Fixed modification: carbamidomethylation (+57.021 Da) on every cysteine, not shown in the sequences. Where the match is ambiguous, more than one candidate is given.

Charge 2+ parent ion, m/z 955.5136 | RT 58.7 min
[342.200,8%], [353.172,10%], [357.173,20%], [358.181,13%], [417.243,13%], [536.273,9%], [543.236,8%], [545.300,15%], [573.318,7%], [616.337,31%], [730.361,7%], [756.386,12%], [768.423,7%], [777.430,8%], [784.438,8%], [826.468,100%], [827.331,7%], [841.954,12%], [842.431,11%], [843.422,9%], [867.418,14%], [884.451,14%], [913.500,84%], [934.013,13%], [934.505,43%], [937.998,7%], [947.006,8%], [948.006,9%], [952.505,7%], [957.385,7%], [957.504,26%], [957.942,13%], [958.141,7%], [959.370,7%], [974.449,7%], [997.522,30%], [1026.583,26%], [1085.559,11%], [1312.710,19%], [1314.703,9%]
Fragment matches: y3 +ELR (417.243), y4 +Q (545.300), y5 +A (616.337), y7 +PL (826.468), y8 +S (913.500), y9 +L (1026.583), y11 +DK(carb) (1312.710), y13^2 +LQ (777.430), y14^2 +E (841.954), b3 +VQE (357.173), b7 (884.451), b8 +L (997.522), y13-H2O^2 (768.423), b7-NH3 (867.418), precursor-NH3^2 (947.006)
Best hit: VQELQDK(carb)LSPLAQELR (fairly confident, 90%)
Mods: carbamylation on K7
Calculated mass: 1909.0269 Da
Precursor mass error: -7.5 ppm
Backbone bonds with an ion: 9 of 15
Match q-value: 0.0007

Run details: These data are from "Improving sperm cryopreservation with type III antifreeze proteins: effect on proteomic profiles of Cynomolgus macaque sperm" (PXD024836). Sample conditions: organism: Macaca fascicularis; material: sperm. Digestion protease: trypsin. The experiment used timsTOF Pro as its mass spectrometer.